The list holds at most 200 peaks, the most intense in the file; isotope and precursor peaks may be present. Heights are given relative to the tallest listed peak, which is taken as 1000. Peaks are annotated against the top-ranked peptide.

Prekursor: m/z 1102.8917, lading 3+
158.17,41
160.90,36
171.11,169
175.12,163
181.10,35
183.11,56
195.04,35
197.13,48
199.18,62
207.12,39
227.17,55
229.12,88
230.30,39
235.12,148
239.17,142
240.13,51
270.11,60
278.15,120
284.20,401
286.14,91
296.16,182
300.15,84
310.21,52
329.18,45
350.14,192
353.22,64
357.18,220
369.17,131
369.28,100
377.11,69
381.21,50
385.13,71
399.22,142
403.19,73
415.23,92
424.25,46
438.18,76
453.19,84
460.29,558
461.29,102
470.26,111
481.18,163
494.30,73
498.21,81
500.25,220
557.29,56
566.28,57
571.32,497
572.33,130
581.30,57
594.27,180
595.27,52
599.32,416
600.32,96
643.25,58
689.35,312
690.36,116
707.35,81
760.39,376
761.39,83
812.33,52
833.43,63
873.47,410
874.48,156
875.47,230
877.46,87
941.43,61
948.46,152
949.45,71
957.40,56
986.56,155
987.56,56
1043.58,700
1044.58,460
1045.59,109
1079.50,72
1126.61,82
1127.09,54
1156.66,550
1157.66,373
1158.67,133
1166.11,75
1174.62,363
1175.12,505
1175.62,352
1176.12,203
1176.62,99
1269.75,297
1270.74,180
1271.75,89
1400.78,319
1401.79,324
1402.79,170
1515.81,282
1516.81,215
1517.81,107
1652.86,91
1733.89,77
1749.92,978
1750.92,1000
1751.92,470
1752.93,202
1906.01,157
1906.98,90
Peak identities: 175.12 [y1 +R], 460.29 [y4 +TAI], 689.35 [y7 +GGD], 760.39 [y8 +A], 873.47 [y9 +I], 986.56 [y10 +I], 1043.58 [y11 +G], 1156.66 [y12 +I], 1269.75 [y13 +I], 1400.78 [y14 +M], 1515.81 [y15 +D], 1652.86 [y16 +H], 1749.92 [y17 +P], 875.47 [y17++], 1906.01 [y19 +GV], 1174.62 [y23++], 171.11 [b2 +IG], 284.20 [b3 +I], 1166.11 [y23-NH3++], 494.30 [b5-H2O], 941.43 [b9-H2O], 197.13 [int(VP)], 199.18 [int(IL-CO)], 207.12 [int(PH-CO)], 227.17 [int(IL)], 229.12 [int(LD)], 235.12 [int(PH)], 278.15 [int(PPT-H2O)], 296.16 [int(PPT)], 300.15 [int(LDA)], 350.14 [int(PHD)], 377.11 [int(SEC[+57.0215])], 399.22 [int(GILD)], 403.19 [int(PTFG)], 415.23 [int(MIIG)], 481.18 [int(PHDM)], 500.25 [int(PPTFG)], 594.27 [int(PHDMI)], 599.32 [int(PPTFGV)], 707.35 [int(PHDMII)], 461.29 [y4 M+1], 595.27 [int(PHDMI) M+1], 600.32 [int(PPTFGV) M+1], 690.36 [y7 M+1], 761.39 [y8 M+1], 874.48 [y9 M+1], 987.56 [y10 M+1], 1044.58 [y11 M+1], 1045.59 [y11 M+2], 1157.66 [y12 M+1], 1158.67 [y12 M+2], 1175.12 [y23++ M+1], 1175.62 [y23++ M+2], 1176.12 [y23++ M+3], 1270.74 [y13 M+1], 1271.75 [y13 M+2], 1401.79 [y14 M+1], 1402.79 [y14 M+2], 1516.81 [y15 M+1], 1517.81 [y15 M+2], 1750.92 [y17 M+1], 1751.92 [y17 M+2], 1752.93 [y17 M+3]
Candidates: {"IGILDASEC[+57.0215]PPTFGVPHDMIIGIIAGGDTAIR": 0.98}
Molecular formula: C146H236N38O45S2; Precursor mass error: -7.7 ppm; Share of listed intensity explained: 81%; From protein: N-acetylmuramic acid 6-phosphate etherase (murQ, A5FAF8); Residues: 75-106

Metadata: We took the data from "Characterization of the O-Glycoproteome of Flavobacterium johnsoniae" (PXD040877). The sample was prepared from Flavobacterium johnsoniae UW101. Sample details: strain: UW101; material: soluble fraction; extract: SDS-PAGE gel bands, trypsin digest. Enzymatic digestion was performed using trypsin. Spectra from Orbitrap Fusion Lumos.